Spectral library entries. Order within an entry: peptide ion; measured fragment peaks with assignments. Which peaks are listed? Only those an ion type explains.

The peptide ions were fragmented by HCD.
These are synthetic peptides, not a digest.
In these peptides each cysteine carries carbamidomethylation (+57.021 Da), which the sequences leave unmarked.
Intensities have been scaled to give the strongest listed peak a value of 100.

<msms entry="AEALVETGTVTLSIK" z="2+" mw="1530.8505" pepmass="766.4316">
<x>147.112 173.091 201.087 260.195 272.123 284.196 347.229 357.213 385.207 413.240 456.280 460.312 484.275 561.361 585.325 613.317 630.876 657.387 660.433 666.390 696.355 714.366 757.429 761.471 771.384 818.496 872.438 919.543 953.494 1030.582 1048.586 1129.647 1147.654 1260.744 1331.763</x>
<h>5 3 12 4 42 4 12 15 39 6 12 5 40 12 4 17 6 7 5 10 6 14 27 11 4 42 4 46 6 8 100 4 64 10 6</h>
<label>"y1+" "a2+" "b2+" "y2+" "b3+" "int. ALV" "y3+" "a4+" "b4+" "int. EALV" "a5+" "y4+" "b5+" "y5+" "a6+" "b6+" "y12++" "y13-H2O++" "y6+" "y13++" "b7-H2O+" "b7+" "precursor-H2O++" "y7+" "b8+" "y8+" "b9+" "y9+" "b10-H2O+" "y10-H2O+" "y10+" "y11-H2O+" "y11+" "y12+" "y13+"</label>
</msms>
Confidence: secure, 99%